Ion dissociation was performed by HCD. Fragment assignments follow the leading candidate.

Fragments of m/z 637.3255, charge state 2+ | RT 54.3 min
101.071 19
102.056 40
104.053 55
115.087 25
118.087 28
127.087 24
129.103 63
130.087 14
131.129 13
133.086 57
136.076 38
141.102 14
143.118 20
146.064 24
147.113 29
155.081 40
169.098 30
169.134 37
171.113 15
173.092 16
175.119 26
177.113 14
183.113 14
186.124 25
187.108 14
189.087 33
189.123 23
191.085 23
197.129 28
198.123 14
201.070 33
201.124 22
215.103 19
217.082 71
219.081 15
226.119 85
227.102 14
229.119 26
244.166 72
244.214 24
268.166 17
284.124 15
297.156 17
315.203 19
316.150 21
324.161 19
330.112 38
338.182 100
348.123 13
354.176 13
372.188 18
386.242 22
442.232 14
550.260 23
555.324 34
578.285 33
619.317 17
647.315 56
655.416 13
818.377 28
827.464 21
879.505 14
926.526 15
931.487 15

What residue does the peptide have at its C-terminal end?
Lysine (K)

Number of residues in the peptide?
12 residues in total.

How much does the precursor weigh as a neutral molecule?
M = (m/z − 1.00728) × 2 = 1272.636 Da.

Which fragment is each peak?
147.113 [y1 +K]; 244.166 [y2 +P]; 315.203 [y3 +A]; 386.242 [y4 +A]; 827.464 [y8]; 926.526 [y9 +V]; 219.081 [b2 +MS]; 348.123 [b3 +E]; 129.103 [y1-H2O]; 130.087 [y1-NH3]; 201.070 [b2-H2O]; 330.112 [b3-H2O]; 191.085 [a2]; 316.150 [internal SEV]; 442.232 [internal VDLN]; 102.056 [imm E]; 104.053 [imm M]

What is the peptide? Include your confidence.
1. MSEVDLNVAAPK 99%

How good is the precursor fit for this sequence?
Calc. m/z 637.3265, error -1.5 ppm.

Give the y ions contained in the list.
y1, y2, y3, y4, y8 and y9.

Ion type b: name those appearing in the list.
b2 and b3.